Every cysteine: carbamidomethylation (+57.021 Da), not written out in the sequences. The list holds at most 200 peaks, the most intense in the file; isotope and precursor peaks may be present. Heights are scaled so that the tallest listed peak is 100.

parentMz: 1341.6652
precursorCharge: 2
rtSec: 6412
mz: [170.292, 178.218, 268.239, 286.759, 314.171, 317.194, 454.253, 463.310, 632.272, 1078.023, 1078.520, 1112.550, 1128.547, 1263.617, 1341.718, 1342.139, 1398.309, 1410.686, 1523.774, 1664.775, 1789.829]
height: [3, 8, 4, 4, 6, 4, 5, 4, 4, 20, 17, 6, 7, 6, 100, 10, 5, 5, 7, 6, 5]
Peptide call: LAELTPGFSGADIANICNEAALHAAR, strong, 90%
Elemental formula: C115H184N34O38S
Calculated mass: 2681.3231 Da
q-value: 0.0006
Source protein: Mitochondrial inner membrane m-AAA protease component paraplegin (SPG7, Q9UQ90)
Residues: 509-534
Organism: Homo sapiens
Residues the ladder does not order: L1-E3, P6-D12, A14-L22, A24-R26
Explained peaks: 317.194 = y3 | 454.253 = y4 | 1410.686 = y13 | 1523.774 = y14 | 1078.023 = y21^2 | 1128.547 = y22^2 | 314.171 = b3 | 1078.520 = y21^2 13C

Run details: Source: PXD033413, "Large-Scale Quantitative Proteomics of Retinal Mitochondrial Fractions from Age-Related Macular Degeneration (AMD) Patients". The biological source of the sample is Homo sapiens. Sample conditions: material: retinal pigment epithelium, organelle-enriched fraction; clinical group: early AMD (Minnesota Grading System stage 2). The peptides come from proteins digested with trypsin. The mass spectrometer used for acquisition was Orbitrap Fusion Lumos.